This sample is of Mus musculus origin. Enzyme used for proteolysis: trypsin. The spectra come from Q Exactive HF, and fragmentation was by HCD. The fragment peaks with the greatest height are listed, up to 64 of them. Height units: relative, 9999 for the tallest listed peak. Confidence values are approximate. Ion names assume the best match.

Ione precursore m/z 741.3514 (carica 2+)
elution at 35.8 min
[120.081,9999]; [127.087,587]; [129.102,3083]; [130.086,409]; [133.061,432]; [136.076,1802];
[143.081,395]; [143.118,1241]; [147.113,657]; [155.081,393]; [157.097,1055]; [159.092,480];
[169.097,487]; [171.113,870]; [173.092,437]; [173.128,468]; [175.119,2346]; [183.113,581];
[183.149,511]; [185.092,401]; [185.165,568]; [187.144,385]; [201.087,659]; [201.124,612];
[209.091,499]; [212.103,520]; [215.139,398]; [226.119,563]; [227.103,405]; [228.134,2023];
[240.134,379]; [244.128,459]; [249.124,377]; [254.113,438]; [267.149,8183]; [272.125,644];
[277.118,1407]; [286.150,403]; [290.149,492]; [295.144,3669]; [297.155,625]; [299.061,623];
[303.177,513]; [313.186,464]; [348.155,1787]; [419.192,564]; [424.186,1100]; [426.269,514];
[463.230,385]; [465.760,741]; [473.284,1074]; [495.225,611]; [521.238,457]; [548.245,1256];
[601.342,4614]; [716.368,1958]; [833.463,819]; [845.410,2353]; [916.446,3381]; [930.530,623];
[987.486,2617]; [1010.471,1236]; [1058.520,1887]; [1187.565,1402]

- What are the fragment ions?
  175.119	y1
303.177	y2
473.284	y4
601.342	y6
716.368	y7
845.410	y8
916.446	y9
987.486	y10
1058.520	y11
1187.565	y12
295.144	b2
424.186	b3
495.225	b4
286.150	y2-NH3
548.245	b5-H2O
267.149	a2
143.081	int(AA)
143.118	int(GL-CO)
171.113	int(GL)
173.092	int(EA-CO)
201.087	int(EA)
249.124	int(FE-CO)
254.113	int(EAA-H2O)
272.125	int(EAA)
277.118	int(FE)
348.155	int(FEA)
419.192	int(FEAA)
120.081	immonium F

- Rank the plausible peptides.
  FFEAAAEDGAGLQR - confident

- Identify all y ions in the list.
  y1, y2, y4, y6, y7, y8, y9, y10, y11 and y12.

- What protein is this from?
  MISP family member 3 (Misp3, A0A087WQ89), residues 102 to 115.

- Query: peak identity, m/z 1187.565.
  Identity of m/z 1187.565: y12 - the last 12 residues (EAAAEDGAGLQR), charge 1+.